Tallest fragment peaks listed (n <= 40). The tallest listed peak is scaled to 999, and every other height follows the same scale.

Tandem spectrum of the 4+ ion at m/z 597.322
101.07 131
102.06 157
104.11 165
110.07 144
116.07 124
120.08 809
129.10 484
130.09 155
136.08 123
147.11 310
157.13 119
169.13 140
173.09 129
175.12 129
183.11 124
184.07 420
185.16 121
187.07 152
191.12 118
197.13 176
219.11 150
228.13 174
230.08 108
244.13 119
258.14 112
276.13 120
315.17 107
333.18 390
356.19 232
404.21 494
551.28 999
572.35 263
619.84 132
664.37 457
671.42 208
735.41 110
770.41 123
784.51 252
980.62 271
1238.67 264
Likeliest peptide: LNQILRIEEELADNAIFAGEK (confidence 0.90)
Modifications: none | Molecular formula: C105H172N28O35 | Share of listed intensity explained: 65% | Backbone bonds with an ion: 9 of 20 | Protein: Enolase (emp-7, Q7RV85) | Position in protein: 411-431 | Precursor neutral mass: 2385.259 Da | Order not shown by the fragments: L1-N2, I4-E10, L11-N14, G19-E20
Fragment matches:
101.07  imm(Q)
102.06  imm(E)
120.08  imm(F)
129.10  y1-18
130.09  y1-17
147.11  y1
187.07  int. AD
191.12  int. FA-28
219.11  int. FA
228.13  b2
230.08  int. DN
258.14  y2-18
315.17  y3-18
333.18  y3
356.19  b3
404.21  y4
551.28  y5
619.84  b10(2+)
664.37  y6
735.41  y7
1238.67  b10

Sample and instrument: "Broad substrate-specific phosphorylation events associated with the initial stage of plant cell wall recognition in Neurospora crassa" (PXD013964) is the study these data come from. The sample originates from Neurospora crassa. The peptides come from proteins digested with trypsin. Instrument | Q Exactive.